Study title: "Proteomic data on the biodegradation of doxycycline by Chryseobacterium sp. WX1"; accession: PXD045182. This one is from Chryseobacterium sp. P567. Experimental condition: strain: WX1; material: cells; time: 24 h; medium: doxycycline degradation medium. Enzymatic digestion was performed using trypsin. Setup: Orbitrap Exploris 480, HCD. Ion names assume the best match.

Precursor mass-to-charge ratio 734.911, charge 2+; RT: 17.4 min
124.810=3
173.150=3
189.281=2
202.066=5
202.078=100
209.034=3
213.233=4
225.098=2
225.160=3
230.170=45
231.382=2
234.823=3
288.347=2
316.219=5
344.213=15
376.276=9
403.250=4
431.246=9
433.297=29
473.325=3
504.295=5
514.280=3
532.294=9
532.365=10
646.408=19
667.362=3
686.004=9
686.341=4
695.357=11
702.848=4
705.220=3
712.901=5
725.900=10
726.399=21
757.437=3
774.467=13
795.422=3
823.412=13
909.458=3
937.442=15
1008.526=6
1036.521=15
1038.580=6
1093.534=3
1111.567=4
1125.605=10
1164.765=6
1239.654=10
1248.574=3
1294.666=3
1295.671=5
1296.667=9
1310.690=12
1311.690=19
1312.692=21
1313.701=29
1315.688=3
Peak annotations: y1 +K[+229.1629] (376.276), y2 +G (433.297), y3 +V (532.365), y4 +N (646.408), y5 +Q (774.467), y7 +TY (1038.580), y8 +S (1125.605), b1 +[+229.1629]-N (344.213), b2 +S (431.246), b3 +T (532.294), b4 +Y (695.357), b5 +Q (823.412), b7 +NV (1036.521), y5-NH3 (757.437), b3-H2O (514.280), a1 (316.219), a2 (403.250), a3 (504.295), a4 (667.362), a5 (795.422), a7 (1008.526), prec-H2O^2+ (725.900), prec-NH3^2+ (726.399), intact tag (230.170)
Ranked matches:
#1 [+229.1629]-NSTYQNVGK[+229.1629] (confidence 99%)
Mods: a TMT 6/10/11-plex tag on the N-terminus and a TMT 6/10/11-plex tag on K9
Molecular formula: C58[13C]8H107N15[15N]2O20
Intensity explained: 47%
Backbone bonds with an ion: 8 of 8
Precursor neutral mass: 1467.807 Da
Order not fixed by the main ion series: none